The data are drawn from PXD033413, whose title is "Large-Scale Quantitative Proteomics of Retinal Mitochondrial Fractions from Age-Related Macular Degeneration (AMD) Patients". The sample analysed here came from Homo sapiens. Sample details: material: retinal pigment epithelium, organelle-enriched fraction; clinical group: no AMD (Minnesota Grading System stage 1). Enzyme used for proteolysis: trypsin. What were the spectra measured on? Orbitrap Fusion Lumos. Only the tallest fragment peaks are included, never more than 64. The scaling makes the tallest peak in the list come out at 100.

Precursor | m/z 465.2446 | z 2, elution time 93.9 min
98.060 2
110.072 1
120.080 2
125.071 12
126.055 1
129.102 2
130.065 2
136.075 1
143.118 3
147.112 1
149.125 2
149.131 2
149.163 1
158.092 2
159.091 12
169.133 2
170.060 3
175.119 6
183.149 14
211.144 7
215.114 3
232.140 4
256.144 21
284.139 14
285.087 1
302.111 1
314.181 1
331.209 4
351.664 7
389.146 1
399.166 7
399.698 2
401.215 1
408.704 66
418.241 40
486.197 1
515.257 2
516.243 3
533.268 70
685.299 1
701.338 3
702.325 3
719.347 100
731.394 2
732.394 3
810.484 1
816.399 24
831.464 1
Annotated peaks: 175.12 = y1 +R | 232.14 = y2 +G | 331.21 = y3 +V | 418.24 = y4 +S | 533.27 = y5 +D | 719.35 = y6 +W | 816.40 = y7 +P | 408.70 = y7++ | 211.14 = b2 +LP | 158.09 = y1-NH3 | 215.11 = y2-NH3 | 314.18 = y3-NH3 | 401.22 = y4-NH3 | 515.26 = y5-H2O | 516.24 = y5-NH3 | 701.34 = y6-H2O | 702.33 = y6-NH3 | 351.66 = y6-NH3++ | 399.70 = y7-H2O++ | 183.15 = a2 | 256.14 = int. PW-CO | 284.14 = int. PW | 302.11 = int. WD | 389.15 = int. WDS | 399.17 = int. PWD | 486.20 = int. PWDS | 159.09 = Imm-W
Match: LPWDSVGR (confidence 99%)
Calculated mass: 928.4767 Da; Mass error: -2.2 ppm; Share of listed intensity explained: 90%; Bonds covered: 7 of 7; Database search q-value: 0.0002; Taxon: Homo sapiens; Observed mass: 928.475 Da; Cleavage: one end was not made by the enzyme; Residues the ladder does not order: none